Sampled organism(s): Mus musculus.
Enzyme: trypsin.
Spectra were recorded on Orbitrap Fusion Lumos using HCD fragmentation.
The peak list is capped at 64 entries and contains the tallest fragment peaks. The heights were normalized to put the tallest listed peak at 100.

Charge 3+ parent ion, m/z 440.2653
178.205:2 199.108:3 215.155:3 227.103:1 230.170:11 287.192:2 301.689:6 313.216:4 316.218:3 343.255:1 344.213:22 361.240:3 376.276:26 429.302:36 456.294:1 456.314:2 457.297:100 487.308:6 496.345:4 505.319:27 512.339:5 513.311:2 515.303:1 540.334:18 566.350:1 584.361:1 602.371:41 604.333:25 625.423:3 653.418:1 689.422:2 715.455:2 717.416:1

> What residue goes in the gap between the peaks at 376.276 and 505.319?
A gap of 129.043 fits glutamate (E), residue mass 129.043.

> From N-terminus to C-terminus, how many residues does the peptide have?
The peptide has 8 residues.

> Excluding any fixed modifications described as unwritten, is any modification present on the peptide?
Yes, record a TMT 6/10/11-plex tag on the N-terminus, oxidation on M4 and a TMT 6/10/11-plex tag on K8.

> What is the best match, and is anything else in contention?
(tmt)-GGIM(ox)LPEK(tmt) (confidence 0.99)

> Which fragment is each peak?
y1 376.276, y2 505.319, y3 602.371, y3^2+ 301.689, y4 715.455, b1 287.192, b2 344.213, b3 457.297, b4 604.333, b5 717.416, y2-H2O 487.308, y3-H2O 584.361, b4-CH4SO 540.334, b5-CH4SO 653.418, a2 316.218, a3 429.302, a5 689.422, PE-CO internal 199.108, PE internal 227.103, cleaved tag 230.170

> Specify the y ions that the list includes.
y1, y2, y3 and y4.